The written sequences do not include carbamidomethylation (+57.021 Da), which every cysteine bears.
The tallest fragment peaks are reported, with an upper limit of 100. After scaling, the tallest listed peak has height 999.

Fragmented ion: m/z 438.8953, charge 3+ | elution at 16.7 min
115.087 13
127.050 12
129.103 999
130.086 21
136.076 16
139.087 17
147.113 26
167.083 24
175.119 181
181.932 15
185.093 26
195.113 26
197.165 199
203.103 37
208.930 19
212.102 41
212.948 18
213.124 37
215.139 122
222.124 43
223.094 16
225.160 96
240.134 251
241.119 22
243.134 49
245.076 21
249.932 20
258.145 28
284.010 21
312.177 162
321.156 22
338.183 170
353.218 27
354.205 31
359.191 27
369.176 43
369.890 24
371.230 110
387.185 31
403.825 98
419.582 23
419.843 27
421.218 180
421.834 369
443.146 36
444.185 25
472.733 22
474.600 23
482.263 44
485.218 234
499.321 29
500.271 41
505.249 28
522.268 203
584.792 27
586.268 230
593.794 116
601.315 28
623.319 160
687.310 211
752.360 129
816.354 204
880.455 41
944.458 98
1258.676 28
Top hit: KLEKETTM(+15.99)YR
Assignment confidence: very strong
Chemical formula: C56H95N15O19S | Calculated mass: 1313.6649 Da | Error: -0.7 ppm | Bonds covered: 8 of 9 | Protein: Alpha-taxilin (TXLNA, P40222) | Stretches of unproven order: L2-E3
Assignments: 136.076 is imm(Y); 175.119 is y1; 225.160 is b2-NH3; 321.156 is y2-NH3; 338.183 is y2; 353.218 is b3-H2O; 354.205 is b3-NH3; 359.191 is internal KET; 369.176 is internal EKE-H2O; 371.230 is b3; 387.185 is internal EKE; 421.218 is y3-CH4SO; 472.733 is y7²⁺; 485.218 is y3; 499.321 is b4; 500.271 is internal LEKE; 522.268 is y4-CH4SO; 584.792 is y9-H2O²⁺; 586.268 is y4; 593.794 is y9²⁺; 623.319 is y5-CH4SO; 687.310 is y5; 752.360 is y6-CH4SO; 816.354 is y6; 880.455 is y7-CH4SO; 944.458 is y7

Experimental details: The sample was prepared from Homo sapiens. Digestion: trypsin. Precursors were fragmented using HCD.